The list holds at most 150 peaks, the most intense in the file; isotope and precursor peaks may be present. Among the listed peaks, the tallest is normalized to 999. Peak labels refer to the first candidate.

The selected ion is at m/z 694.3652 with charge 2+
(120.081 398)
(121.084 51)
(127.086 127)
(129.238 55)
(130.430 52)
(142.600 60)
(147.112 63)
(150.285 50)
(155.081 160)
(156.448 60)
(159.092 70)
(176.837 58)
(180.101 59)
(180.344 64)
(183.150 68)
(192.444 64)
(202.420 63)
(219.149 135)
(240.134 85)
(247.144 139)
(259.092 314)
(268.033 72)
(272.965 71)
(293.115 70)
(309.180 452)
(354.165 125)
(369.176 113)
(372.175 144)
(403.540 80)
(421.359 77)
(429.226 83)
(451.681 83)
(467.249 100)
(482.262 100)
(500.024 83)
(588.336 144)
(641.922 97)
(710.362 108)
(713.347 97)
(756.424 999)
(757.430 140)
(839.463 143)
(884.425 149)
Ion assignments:
y7	756.424
b2	259.092
y5	588.336
b3	372.175
y8-CH4SO	839.463
y7 iso1	757.430
b3-H2O	354.165
internal PAAE	369.176
b4-H2O	467.249
internal PAAEL	482.262
internal PAA	240.134
y1	147.112
First choice: EELLM(ox)PAAELQK
Reliability: highly likely, 90%
Modifications: oxidation on M5; Precursor mass error: +6.8 ppm; Share of listed intensity explained: 43%; Cleavages seen: 5 of 11; Order not shown by the fragments: L4-M5, P6-A7, A8-Q11

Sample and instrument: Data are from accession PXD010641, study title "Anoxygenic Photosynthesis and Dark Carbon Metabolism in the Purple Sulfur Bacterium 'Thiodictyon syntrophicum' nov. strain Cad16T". Species sampled: Candidatus Thiodictyon syntrophicum str. Cad16. Sample details: strain: Cad16T; genome: GCA_002813775.1; material: cells from in situ dialysis bag culture; medium: autotrophic Pfennig's medium II; setting: Lake Cadagno chemocline, in situ. Proteolysis was carried out with trypsin. Recorded with HCD fragmentation (instrument: Q Exactive).